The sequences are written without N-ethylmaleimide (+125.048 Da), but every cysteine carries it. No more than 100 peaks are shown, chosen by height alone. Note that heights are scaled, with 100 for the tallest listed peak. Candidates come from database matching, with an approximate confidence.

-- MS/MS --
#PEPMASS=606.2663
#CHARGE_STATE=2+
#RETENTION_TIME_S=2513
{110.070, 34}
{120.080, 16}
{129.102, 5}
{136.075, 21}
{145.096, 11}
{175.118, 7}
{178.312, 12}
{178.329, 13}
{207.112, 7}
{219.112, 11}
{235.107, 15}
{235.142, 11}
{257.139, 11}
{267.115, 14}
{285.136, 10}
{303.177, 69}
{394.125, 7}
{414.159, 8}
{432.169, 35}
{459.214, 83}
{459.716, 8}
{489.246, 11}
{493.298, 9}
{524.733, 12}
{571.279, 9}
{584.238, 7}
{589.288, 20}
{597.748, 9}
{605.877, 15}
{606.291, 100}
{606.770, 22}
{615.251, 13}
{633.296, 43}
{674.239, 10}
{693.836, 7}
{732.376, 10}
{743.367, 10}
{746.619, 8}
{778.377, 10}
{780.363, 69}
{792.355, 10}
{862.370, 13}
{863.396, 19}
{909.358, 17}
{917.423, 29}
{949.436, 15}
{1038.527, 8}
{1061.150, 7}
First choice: YMHFSQDQR
Match probability: 99%
Modifications: none | Formula: C52H74N16O16S | Calculated mass: 1210.5189 Da | Precursor error: -0.7 ppm | Matched intensity: 56% | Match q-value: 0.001 | Precursor neutral mass: 1210.518 Da | Order not shown by the fragments: S5-D7
Matched peaks: immonium H (110.070), immonium F (120.080), immonium Y (136.075), y(1) (175.118), internal FS-CO (207.112), internal FS (235.107), internal HF-CO (257.139), a(2) (267.115), internal HF (285.136), y(2) (303.177), b(3)-H2O (414.159), b(3) (432.169), y(7)²⁺ (459.214), y(7)²⁺ M+1 (459.716), y(8)²⁺ (524.733), prec-NH3²⁺ (597.748), y(5) (633.296), y(6) (780.363), b(7) (909.358), y(7) (917.423)

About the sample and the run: Organisms in this study: Yarrowia lipolytica and Rhodotorula toruloides. The sample: strain: IFO0880; material: cells; method: label-free data-dependent acquisition, Orbitrap Fusion Lumos. Protein digestion was performed with trypsin. Fragmentation by HCD.